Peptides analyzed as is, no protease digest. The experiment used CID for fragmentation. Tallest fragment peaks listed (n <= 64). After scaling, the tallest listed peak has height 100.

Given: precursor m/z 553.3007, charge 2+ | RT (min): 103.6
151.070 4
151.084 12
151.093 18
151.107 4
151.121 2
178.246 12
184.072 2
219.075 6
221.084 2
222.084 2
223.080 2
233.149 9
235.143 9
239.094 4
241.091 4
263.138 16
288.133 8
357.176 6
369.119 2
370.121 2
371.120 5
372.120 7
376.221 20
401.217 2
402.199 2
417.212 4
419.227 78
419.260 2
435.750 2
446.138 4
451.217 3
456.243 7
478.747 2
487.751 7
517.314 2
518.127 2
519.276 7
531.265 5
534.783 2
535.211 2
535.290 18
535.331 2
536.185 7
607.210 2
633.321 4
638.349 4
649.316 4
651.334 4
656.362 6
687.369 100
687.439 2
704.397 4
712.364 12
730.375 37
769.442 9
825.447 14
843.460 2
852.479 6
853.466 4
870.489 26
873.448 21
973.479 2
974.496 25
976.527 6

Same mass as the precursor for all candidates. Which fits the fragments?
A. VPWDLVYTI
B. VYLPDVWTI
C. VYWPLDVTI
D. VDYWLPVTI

Final answer: B, VYLPDVWTI. Matched b and y ions per candidate: 3 for A, 10 for B, 5 for C and 3 for D.

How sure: confident
Peaks accounted for:
233.149,y2 +TI
419.227,y3 +W
633.321,y5 +DV
730.375,y6 +P
843.460,y7 +L
263.138,b2 +VY
376.221,b3 +L
687.369,b6 +PDV
873.448,b7 +W
974.496,b8 +T
401.217,y3-H2O
712.364,y6-H2O
825.447,y7-H2O
235.143,a2
288.133,internal WT